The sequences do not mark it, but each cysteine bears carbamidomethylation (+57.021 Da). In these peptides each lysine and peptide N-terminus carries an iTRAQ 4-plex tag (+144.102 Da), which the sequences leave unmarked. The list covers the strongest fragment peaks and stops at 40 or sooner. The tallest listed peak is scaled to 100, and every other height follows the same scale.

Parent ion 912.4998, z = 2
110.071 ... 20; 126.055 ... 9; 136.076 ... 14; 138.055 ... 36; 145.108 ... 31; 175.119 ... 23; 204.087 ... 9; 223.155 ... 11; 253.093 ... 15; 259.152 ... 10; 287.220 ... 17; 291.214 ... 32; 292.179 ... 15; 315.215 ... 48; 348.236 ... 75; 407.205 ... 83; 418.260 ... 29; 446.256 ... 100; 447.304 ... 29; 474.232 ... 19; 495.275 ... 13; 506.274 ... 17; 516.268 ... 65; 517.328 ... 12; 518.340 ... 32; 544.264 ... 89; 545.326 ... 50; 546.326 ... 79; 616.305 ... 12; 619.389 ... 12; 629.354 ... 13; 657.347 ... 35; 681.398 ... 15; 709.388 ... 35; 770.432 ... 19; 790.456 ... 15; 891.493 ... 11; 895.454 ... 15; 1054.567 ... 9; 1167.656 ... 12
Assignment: FDHILYTGNTAVGK
Chance of being right: 99%
Elemental formula: C78[13C]6H130N20[15N]2O23; Theoretical neutral mass: 1822.9821 Da; Error: +1.6 ppm; Backbone bonds with an ion: 12 of 13; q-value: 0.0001
Ion assignments: 291.214 y_1, 348.236 y_2, 447.304 y_3, 518.340 y_4, 619.389 y_5, 790.456 y_7, 891.493 y_8, 446.256 y_8++, 1054.567 y_9, 1167.656 y_10, 709.388 y_12++, 292.179 b_1, 407.205 b_2, 544.264 b_3, 657.347 b_4, 770.432 b_5, 516.268 a_3, 629.354 a_4, 253.093 internal-DH, 110.071 imm(H), 136.076 imm(Y), 145.108 tag ion

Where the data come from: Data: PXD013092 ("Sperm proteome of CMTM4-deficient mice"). Sample source (organism): Mus musculus. Sample conditions: material: sperm; itraq mix: Cmtm4 knockout and wild type. Proteins were proteolysed with trypsin. Mass spectrometer used: Q Exactive.